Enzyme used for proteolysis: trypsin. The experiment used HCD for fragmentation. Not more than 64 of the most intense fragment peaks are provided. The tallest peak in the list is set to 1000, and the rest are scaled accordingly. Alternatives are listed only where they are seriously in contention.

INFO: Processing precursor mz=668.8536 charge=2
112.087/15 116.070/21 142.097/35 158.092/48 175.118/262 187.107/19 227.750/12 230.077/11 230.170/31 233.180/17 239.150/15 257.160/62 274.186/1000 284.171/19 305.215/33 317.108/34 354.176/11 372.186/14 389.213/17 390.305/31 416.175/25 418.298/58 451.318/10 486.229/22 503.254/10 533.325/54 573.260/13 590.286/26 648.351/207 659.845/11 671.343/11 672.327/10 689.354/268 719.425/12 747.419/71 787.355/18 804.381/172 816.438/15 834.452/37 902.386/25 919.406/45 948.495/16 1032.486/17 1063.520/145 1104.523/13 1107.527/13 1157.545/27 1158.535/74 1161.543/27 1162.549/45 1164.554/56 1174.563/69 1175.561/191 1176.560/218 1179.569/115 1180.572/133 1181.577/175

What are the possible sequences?
[+304.2071]-LDDVSNDVR [99%]

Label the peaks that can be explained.
y(1) (175.118), y(2) (274.186), y(3) (389.213), y(4) (503.254), y(5) (590.286), y(6) (689.354), y(7) (804.381), y(8) (919.406), b(1) (418.298), b(2) (533.325), b(3) (648.351), b(4) (747.419), b(5) (834.452), b(6) (948.495), b(7) (1063.520), y(1)-NH3 (158.092), y(2)-NH3 (257.160), y(3)-NH3 (372.186), y(4)-NH3 (486.229), y(5)-NH3 (573.260), y(6)-H2O (671.343), y(6)-NH3 (672.327), y(7)-NH3 (787.355), y(8)-NH3 (902.386), b(5)-H2O (816.438), a(1) (390.305), a(4) (719.425), precursor-H2O++ (659.845), internal-VS (187.107), internal-ND (230.077), internal-SND (317.108), internal-DVSN (416.175), R-NH3 immonium (112.087), intact tag (305.215)

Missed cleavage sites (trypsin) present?
There are none.

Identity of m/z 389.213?
The annotation at m/z 389.213 is y(3), which stands for the last 3 residues (DVR), charge 1+.

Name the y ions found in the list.
y1, y2, y3, y4, y5, y6, y7 and y8.